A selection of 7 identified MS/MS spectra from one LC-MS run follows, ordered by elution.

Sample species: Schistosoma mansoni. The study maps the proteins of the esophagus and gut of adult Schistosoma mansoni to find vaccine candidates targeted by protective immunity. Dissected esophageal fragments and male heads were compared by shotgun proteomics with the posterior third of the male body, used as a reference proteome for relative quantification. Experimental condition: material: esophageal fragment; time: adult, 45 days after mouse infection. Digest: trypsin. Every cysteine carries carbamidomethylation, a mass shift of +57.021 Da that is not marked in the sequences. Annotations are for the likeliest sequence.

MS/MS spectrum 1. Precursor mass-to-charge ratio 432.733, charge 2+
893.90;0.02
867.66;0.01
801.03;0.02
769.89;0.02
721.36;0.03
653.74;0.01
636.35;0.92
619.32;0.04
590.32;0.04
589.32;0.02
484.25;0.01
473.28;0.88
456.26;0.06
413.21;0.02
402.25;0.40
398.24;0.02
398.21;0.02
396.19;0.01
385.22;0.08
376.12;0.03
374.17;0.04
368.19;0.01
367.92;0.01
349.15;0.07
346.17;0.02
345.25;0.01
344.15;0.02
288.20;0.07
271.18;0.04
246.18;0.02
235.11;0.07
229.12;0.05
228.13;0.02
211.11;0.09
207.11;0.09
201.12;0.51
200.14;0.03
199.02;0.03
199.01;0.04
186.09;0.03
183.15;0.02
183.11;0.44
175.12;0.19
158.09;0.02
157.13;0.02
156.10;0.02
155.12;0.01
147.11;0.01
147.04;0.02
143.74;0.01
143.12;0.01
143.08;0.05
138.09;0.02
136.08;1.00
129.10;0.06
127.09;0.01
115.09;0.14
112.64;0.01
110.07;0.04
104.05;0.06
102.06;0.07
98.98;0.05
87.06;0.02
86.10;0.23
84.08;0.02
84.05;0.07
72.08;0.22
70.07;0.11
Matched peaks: 175.12 = y1; 288.20 = y2; 402.25 = y3; 473.28 = y4; 636.35 = y5; 229.12 = b2; 158.09 = y1-NH3; 271.18 = y2-NH3; 385.22 = y3-NH3; 456.26 = y4-NH3; 619.32 = y5-NH3; 211.11 = b2-H2O; 374.17 = b3-H2O; 102.06 = a1; 201.12 = a2; 186.09 = AN internal; 200.14 = NI-CO internal; 207.11 = YA-CO internal; 228.13 = NI internal; 235.11 = YA internal; 349.15 = YAN internal; 72.08 = Imm-V; 84.05 = Imm-E-H2O; 86.10 = Imm-L/I; 87.06 = Imm-N; 136.08 = Imm-Y
Peptide candidates:
1) EVYANIR (secure)
PTMs: none; Matched intensity: 77%; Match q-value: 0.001; From protein: Uncharacterized protein (C4Q310); Order not shown by the fragments: E1-V2

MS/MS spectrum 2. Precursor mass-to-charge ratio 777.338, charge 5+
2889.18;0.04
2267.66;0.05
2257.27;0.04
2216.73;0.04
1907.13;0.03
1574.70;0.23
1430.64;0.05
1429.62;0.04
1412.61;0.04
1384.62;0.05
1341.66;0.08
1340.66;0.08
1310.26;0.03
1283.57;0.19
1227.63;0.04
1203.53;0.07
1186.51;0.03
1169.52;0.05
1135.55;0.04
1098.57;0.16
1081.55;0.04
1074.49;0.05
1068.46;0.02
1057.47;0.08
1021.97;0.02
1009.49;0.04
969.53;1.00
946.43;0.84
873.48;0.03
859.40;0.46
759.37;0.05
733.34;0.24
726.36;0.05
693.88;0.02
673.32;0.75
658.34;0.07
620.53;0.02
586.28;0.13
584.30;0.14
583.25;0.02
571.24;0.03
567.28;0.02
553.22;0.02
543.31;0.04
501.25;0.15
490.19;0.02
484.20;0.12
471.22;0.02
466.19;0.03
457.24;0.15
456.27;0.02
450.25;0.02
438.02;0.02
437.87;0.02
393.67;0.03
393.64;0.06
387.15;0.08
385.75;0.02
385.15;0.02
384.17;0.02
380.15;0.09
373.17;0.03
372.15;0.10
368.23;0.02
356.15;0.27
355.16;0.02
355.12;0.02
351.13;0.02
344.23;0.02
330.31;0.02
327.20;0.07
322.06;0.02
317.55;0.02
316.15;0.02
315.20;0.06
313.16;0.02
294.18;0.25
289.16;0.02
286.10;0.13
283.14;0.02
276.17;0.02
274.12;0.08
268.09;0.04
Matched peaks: 294.18 = y2; 457.24 = y3; 586.28 = y4; 673.32 = y5; 859.40 = y6; 946.43 = y7; 1074.49 = y8; 1203.53 = y9; 1429.62 = y11; 276.17 = y2-H2O; 1057.47 = y8-NH3; 1186.51 = y9-NH3; 286.10 = b3-H2O; 387.15 = b4-H2O; 274.12 = SW internal; 355.16 = EDK-H2O internal; 356.15 = PEE internal; 373.17 = EDK internal; 380.15 = SEY internal; 484.20 = PEEQ internal; 490.19 = SWSE internal; 571.24 = PEEQS internal; 1430.64 = y11+i
Peptide candidates:
1) DSTTDEDKENEKQDHVGTEHSAPEEQSWSEYFK (probable)
PTMs: none; Matched intensity: 49%; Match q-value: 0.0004; From protein: Glucosidase II subunit alpha (G4M039); Order not shown by the fragments: D1-A22, P23-E24, F32-K33

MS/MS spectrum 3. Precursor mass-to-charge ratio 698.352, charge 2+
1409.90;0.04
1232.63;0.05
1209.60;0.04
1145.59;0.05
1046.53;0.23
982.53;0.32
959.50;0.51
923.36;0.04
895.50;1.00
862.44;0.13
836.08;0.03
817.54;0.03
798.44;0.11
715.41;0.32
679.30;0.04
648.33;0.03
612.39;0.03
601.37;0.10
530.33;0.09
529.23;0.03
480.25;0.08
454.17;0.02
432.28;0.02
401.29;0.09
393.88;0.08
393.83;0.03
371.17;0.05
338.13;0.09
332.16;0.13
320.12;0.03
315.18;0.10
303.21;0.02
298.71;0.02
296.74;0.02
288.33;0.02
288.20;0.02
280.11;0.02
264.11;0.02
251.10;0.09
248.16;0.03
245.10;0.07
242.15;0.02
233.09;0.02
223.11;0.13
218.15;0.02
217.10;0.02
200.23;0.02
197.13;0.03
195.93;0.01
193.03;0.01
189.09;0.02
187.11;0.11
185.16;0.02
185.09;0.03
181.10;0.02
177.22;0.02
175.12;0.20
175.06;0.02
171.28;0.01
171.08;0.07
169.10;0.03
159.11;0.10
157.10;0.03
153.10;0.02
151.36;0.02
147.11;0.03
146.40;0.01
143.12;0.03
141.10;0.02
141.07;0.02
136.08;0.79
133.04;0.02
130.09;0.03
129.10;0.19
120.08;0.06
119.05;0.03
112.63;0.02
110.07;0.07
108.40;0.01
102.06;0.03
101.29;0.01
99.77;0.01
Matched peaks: 175.12 = y1; 288.20 = y2; 401.29 = y3; 530.33 = y4; 601.37 = y5; 715.41 = y6; 862.44 = y7; 959.50 = y8; 480.25 = y8²⁺; 1046.53 = y9; 1209.60 = y10; 187.11 = b2; 798.44 = y7-CH4SO; 895.50 = y8-CH4SO; 982.53 = y9-CH4SO; 1145.59 = y10-CH4SO; 1232.63 = y11-CH4SO; 169.10 = b2-H2O; 332.16 = b3-H2O; 159.11 = a2; 157.10 = SP-CO internal; 185.09 = SP internal; 217.10 = PM(+15.99)-CO internal; 223.11 = SY-CO internal; 233.09 = SY-H2O internal; 245.10 = PM(+15.99) internal; 251.10 = SY internal; 320.12 = SYS-H2O internal; 338.13 = SYS internal; 102.06 = Imm-E; 136.08 = Imm-Y
Peptide candidates:
1) VSYSPM(+15.99)NAELLR (secure)
PTMs: oxidation on M6; Matched intensity: 76%; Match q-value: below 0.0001; Order not shown by the fragments: V1-S2

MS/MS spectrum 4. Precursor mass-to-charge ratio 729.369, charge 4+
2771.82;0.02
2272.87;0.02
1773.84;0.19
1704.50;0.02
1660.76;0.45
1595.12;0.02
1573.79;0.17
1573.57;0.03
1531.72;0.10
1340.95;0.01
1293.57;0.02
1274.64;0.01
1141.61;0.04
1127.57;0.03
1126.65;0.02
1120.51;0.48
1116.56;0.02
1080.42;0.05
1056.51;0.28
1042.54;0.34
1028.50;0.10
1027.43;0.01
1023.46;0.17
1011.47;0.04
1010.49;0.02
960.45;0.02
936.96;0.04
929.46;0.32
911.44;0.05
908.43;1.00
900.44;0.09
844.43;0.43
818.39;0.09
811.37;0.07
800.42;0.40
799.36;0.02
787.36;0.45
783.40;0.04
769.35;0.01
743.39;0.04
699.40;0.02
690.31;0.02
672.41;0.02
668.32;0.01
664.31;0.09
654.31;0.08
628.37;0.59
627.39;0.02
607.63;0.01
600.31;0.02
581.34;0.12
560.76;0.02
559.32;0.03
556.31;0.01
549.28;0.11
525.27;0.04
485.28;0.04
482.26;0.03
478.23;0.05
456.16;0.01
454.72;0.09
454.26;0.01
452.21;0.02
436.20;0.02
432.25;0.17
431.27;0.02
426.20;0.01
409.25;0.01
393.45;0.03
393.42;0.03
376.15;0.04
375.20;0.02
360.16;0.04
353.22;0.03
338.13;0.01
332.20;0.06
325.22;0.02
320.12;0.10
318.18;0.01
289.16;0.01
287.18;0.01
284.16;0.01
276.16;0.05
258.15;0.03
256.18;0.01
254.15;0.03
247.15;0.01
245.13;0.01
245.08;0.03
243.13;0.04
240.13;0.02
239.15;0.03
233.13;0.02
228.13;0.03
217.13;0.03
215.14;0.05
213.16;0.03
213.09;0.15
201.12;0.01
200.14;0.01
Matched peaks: 276.16 = y2; 432.25 = y4; 628.37 = y6; 743.39 = y7; 800.42 = y8; 929.46 = y9; 1042.54 = y10; 1141.61 = y11; 256.18 = b2; 581.34 = b5; 783.40 = b7; 1531.72 = b14; 1660.76 = b15; 1773.84 = b16; 936.96 = b17²⁺; 258.15 = y2-H2O; 911.44 = y9-H2O; 239.15 = b2-NH3; 254.15 = PVG internal; 353.22 = PVGV internal; 482.26 = PVGVE internal
Peptide candidates:
1) VRLPDSDRGDAFSDEIVIEGDPVGVEK (secure)
PTMs: none; Matched intensity: 37%; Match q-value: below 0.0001; From protein: Vigilin (A0A5K4FAU6); Order not shown by the fragments: V1-R2, L3-D5, S6-D7, R8-D14, P22-V23, G24-V25, E26-K27

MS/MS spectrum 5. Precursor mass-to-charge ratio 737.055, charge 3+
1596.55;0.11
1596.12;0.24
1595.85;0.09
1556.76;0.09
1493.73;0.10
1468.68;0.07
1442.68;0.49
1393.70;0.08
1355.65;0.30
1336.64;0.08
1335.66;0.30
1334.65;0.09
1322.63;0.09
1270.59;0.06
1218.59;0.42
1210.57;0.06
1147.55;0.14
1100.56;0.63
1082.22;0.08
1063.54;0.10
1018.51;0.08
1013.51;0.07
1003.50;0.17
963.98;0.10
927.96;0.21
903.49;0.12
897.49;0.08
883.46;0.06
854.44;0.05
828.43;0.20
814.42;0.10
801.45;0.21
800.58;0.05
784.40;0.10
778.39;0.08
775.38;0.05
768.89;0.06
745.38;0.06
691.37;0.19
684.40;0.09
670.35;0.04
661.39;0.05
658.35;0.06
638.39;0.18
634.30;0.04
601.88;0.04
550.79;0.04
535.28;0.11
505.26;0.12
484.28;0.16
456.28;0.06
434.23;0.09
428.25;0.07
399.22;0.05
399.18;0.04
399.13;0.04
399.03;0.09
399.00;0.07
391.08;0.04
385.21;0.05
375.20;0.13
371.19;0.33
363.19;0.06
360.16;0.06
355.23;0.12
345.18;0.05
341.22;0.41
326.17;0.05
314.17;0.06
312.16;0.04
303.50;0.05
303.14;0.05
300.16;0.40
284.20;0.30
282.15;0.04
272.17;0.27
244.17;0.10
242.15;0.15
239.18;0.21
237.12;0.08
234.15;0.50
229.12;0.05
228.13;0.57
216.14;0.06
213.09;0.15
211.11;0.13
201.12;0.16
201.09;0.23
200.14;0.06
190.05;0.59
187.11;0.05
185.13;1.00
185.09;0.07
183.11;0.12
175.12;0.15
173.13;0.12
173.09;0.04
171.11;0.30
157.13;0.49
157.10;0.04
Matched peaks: 234.15 = y2; 363.19 = y3; 434.23 = y4; 505.26 = y5; 634.30 = y6; 903.49 = y8; 1018.51 = y9; 1147.55 = y10; 1218.59 = y11; 1355.65 = y12; 1442.68 = y13; 778.39 = y14²⁺; 927.96 = y17²⁺; 185.13 = b2; 284.20 = b3; 355.23 = b4; 484.28 = b5; 216.14 = y2-H2O; 345.18 = y3-H2O; 173.09 = y3-H2O²⁺; 854.44 = y16-H2O²⁺; 157.13 = a2; 456.28 = a5; 242.15 = AVA internal; 282.15 = VAE-H2O internal; 300.16 = VAE internal; 314.17 = IEA internal; 371.19 = AVAE internal; 385.21 = IEAA internal; 399.22 = VAEV internal
Peptide candidates:
1) LAVAEVALSHAEDRIEAAESK (secure)
PTMs: none; Matched intensity: 40%; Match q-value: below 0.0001; Order not shown by the fragments: L1-A2, V6-A7, R14-I15, S20-K21

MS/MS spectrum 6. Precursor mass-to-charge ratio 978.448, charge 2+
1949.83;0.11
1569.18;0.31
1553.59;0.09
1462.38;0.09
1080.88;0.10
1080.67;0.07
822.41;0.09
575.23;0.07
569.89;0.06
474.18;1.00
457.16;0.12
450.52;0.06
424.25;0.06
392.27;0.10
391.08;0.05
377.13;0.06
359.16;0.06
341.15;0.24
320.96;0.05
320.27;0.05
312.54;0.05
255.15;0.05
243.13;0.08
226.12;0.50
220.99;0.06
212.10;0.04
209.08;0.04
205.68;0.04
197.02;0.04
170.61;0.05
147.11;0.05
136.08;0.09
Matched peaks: 377.13 = y3; 474.18 = y4; 575.23 = y5; 359.16 = b4; 457.16 = y4-NH3; 212.10 = b3-H2O; 341.15 = b4-H2O; 226.12 = PQ internal; 243.13 = EL internal; 136.08 = Imm-Y
Peptide candidates:
1) TGAELLEEYDIFTPQDD (probable)
PTMs: none; Matched intensity: 58%; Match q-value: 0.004; From protein: Essential MCU regulator, mitochondrial (A0A3Q0KQ20); Order not shown by the fragments: T1-E4, L5-F12, Q15-D17

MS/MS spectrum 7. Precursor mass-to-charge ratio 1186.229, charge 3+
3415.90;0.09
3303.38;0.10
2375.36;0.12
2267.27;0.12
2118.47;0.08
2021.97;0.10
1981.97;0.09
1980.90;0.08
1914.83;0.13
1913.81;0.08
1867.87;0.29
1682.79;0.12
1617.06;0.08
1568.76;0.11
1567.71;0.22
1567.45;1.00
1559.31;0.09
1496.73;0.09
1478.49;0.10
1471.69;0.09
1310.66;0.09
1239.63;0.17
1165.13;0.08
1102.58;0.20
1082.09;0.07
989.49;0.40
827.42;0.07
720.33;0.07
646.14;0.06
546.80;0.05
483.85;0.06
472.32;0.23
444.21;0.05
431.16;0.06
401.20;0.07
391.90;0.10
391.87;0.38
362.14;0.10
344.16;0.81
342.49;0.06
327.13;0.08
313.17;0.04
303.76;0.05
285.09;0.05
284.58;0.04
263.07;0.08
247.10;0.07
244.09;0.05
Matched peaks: 472.32 = y4; 989.49 = y9; 1102.58 = y10; 1239.63 = y11; 1310.66 = y12; 1496.73 = y14; 1682.79 = y16; 1981.97 = y18; 401.20 = b4; 244.09 = DAG internal; 362.14 = VDM(+15.99) internal; 444.21 = SQVE internal
Peptide candidates:
1) SVVDM(+15.99)SQVEQDVEILWDAGEAHLGTDEDAIIR (probable)
PTMs: oxidation on M5; Matched intensity: 24%; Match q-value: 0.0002; From protein: Annexin (A0A3Q0KHN3); Order not shown by the fragments: S1-D4, M5-I14, L15-W16, D17-A18, G19-E20, G24-D28, A29-R32